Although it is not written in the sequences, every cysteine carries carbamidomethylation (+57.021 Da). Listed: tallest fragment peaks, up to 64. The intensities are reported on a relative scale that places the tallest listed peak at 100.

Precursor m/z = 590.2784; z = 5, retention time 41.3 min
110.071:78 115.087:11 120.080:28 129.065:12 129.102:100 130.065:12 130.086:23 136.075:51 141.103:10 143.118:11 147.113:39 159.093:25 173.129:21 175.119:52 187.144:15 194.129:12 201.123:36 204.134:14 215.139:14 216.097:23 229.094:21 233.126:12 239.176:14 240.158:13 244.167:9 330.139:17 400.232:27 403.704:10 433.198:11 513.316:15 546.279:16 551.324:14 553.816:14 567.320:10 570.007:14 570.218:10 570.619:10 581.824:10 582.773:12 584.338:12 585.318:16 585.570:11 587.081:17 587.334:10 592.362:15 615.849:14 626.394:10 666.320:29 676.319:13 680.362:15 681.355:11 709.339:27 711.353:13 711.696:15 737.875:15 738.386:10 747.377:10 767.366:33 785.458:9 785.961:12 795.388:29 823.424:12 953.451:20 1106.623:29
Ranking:
1) ASHHIYPYSSSQDDEEWLRPVM(ox)RK | 90%
Modifications: oxidation on M22; Formula: C129H191N37O41S; Calculated mass: 2946.3719 Da; Share of listed intensity explained: 39%; Bond coverage: 10 of 23; Neutral mass: 2946.356 Da
Peak identities: 110.071 Imm-H, 129.102 y(1)-H2O, 130.086 y(1)-NH3, 136.075 Imm-Y, 147.113 y(1), 159.093 Imm-W, 403.704 b(7)^2, 433.198 b(4), 546.279 b(5), 551.324 y(8)^2, 585.318 internal EWLR, 615.849 y(9)^2, 680.362 y(10)^2, 709.339 b(6), 737.875 y(11)^2, 785.458 y(6)-NH3, 795.388 y(12)^2

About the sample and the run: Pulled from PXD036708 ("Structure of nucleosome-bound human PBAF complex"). Origin (species): Homo sapiens. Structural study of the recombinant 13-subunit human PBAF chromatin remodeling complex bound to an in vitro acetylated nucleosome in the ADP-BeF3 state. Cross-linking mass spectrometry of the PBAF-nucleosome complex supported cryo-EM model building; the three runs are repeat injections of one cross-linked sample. Experimental condition: strain: Expi293F; material: purified recombinant PBAF complex bound to acetylated nucleosome; treatment: DSS cross-linking with ADP-BeF3. The protease used was trypsin. Measured on Q Exactive (HCD).